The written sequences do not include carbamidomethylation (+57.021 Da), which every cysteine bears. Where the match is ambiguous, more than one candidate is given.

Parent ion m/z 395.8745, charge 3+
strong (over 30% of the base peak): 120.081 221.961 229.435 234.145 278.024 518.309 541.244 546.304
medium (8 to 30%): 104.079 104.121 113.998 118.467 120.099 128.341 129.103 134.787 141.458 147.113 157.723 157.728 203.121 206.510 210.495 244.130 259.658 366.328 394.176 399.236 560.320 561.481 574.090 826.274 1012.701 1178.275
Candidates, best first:
1. LREFVFCSK (confidence 0.99)
Formula: C54H84N14O14S; Calculated mass: 1184.6012 Da; Precursor mass error: +0.4 ppm; Backbone bonds with an ion: 6 of 8; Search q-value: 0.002; Observed mass: 1184.602 Da; Order taken from the database: L1-E3
Assignments:
  120.081 imm. F
  129.103 y_1-H2O
  147.113 y_1
  234.145 y_2
  394.176 y_3
  399.236 b_3
  518.309 a_4
  541.244 y_4
  546.304 b_4

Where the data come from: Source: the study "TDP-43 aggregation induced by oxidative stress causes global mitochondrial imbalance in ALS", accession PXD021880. The analysed material came from Mus musculus. Digest: trypsin. MS instrument: Q Exactive HF. Where isotope peaks gave a fragment's charge, it was converted to its singly charged m/z.